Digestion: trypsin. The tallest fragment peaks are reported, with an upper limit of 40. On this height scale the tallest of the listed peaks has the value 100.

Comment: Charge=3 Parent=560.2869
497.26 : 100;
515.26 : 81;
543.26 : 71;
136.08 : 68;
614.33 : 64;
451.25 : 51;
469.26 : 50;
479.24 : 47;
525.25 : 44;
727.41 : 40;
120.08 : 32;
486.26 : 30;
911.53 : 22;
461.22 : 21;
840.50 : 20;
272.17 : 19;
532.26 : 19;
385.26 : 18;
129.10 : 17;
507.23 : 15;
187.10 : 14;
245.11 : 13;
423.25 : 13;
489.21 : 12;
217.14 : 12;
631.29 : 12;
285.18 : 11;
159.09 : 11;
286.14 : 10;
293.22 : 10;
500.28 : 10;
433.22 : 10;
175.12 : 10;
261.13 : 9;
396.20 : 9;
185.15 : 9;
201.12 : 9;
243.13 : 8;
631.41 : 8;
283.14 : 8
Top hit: GDYFGEVALLNDLPR
Reliability: 99%
Elemental formula: C76H115N19O24; Backbone bonds with an ion: 8 of 14; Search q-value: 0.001
Ions assigned:
497.26 : 100 (unassigned);
515.26 : 81 (unassigned);
543.26 : 71 (unassigned);
136.08 : 68 (imm(Y));
614.33 : 64 (y5);
451.25 : 51 (unassigned);
469.26 : 50 (unassigned);
479.24 : 47 (unassigned);
525.25 : 44 (unassigned);
727.41 : 40 (y6);
120.08 : 32 (imm(F));
486.26 : 30 (unassigned);
911.53 : 22 (y8);
461.22 : 21 (unassigned);
840.50 : 20 (y7);
272.17 : 19 (y2);
532.26 : 19 (unassigned);
385.26 : 18 (y3);
129.10 : 17 (unassigned);
507.23 : 15 (unassigned);
187.10 : 14 (unassigned);
245.11 : 13 (unassigned);
423.25 : 13 (unassigned);
489.21 : 12 (unassigned);
217.14 : 12 (unassigned);
631.29 : 12 (unassigned);
285.18 : 11 (unassigned);
159.09 : 11 (unassigned);
286.14 : 10 (int(GEV));
293.22 : 10 (unassigned);
500.28 : 10 (y4);
433.22 : 10 (unassigned);
175.12 : 10 (y1);
261.13 : 9 (unassigned);
396.20 : 9 (unassigned);
185.15 : 9 (unassigned);
201.12 : 9 (unassigned);
243.13 : 8 (unassigned);
631.41 : 8 (unassigned);
283.14 : 8 (unassigned)